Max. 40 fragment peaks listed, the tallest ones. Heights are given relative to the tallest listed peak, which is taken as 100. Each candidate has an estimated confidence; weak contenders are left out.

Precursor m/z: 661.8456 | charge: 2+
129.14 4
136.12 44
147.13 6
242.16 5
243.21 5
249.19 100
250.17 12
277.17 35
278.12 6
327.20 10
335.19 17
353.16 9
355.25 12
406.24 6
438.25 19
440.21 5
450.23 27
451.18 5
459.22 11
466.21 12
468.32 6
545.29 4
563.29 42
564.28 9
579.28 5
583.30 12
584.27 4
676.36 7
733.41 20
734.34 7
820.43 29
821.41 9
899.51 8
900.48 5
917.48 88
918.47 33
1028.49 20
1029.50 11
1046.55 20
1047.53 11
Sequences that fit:
1. YIEPSGIIDSTK (99%)
Modifications: none
Elemental formula: C59H95N13O21
Monoisotopic mass: 1321.6765 Da
Share of listed intensity explained: 74%
Bonds covered: 9 of 11
Source protein: Anti-sigma factor antagonist (Tery_0920, Q117K6)
Position in protein: 8-19
Fragment ions:
| m/z | ion |
|---|---|
| 129.14 | y(1)-H2O+ |
| 147.13 | y(1)+ |
| 249.19 | a(2)+ |
| 277.17 | b(2)+ |
| 335.19 | y(3)+ |
| 406.24 | b(3)+ |
| 450.23 | y(4)+ |
| 451.18 | y(4)+ isotope |
| 459.22 | y(9)++ |
| 545.29 | y(5)-H2O+ |
| 563.29 | y(5)+ |
| 564.28 | y(5)+ isotope |
| 676.36 | y(6)+ |
| 733.41 | y(7)+ |
| 734.34 | y(7)+ isotope |
| 820.43 | y(8)+ |
| 821.41 | y(8)+ isotope |
| 899.51 | y(9)-H2O+ |
| 917.48 | y(9)+ |
| 918.47 | y(9)+ isotope |
| 1028.49 | y(10)-H2O+ |
| 1046.55 | y(10)+ |
| 1047.53 | y(10)+ isotope |

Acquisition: The specimen is from Trichodesmium erythraeum IMS101. Recorded for this sample: strain: IMS101. Peptides were generated by digestion with trypsin. For these measurements the instrument was Orbitrap Fusion. MS2 resolution: low (0.5 m/z tolerance).